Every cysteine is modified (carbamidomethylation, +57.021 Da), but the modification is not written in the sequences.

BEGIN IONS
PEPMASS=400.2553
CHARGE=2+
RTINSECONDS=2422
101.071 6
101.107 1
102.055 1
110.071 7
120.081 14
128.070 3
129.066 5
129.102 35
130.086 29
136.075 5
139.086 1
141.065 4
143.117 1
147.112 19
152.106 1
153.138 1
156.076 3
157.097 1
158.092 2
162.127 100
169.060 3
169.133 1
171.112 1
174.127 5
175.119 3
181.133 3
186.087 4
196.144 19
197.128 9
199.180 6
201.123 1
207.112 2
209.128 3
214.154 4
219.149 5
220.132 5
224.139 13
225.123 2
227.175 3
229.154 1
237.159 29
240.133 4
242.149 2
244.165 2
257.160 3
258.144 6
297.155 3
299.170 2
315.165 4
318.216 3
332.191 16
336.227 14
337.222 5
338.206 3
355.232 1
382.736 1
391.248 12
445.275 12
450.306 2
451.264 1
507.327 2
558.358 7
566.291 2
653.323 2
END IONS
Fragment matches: a1 101.071 | immonium K 101.107 | y1-H2O 129.102 | y1-NH3 130.086 | y1 147.112 | a2 214.154 | b2-H2O 224.139 | b2-NH3 225.123 | b2 242.149 | y2-H2O 257.160 | y2-NH3 258.144 | internal LGQ 299.170 | y3-NH3 315.165 | y3 332.191 | y6++ 336.227 | b3-H2O 337.222 | b3-NH3 338.206 | b3 355.232 | prec-H2O++ 391.248 | y4 445.275 | b4-H2O 450.306 | b5-H2O 507.327 | y5 558.358
Match: QLLLGQK
Assignment confidence: very strong
Not ruled out: none found
Elemental formula: C36H66N10O10
Monoisotopic mass: 798.4963 Da
From protein: Large ribosomal subunit protein uL13 (Bma-rpl-16, A0A4E9EZ41)
Position in protein: 27-33
Organism: Brugia malayi

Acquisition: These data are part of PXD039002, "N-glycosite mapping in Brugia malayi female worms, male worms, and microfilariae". Organism: Brugia malayi. Experimental condition: material: microfilariae; time: microfilariae; treatment: PNGase F deglycosylation in 18O water; extract: total tryptic peptides (no enrichment). Peptides were generated by digestion with trypsin. For these measurements the instrument was Q Exactive and fragmentation was done by HCD.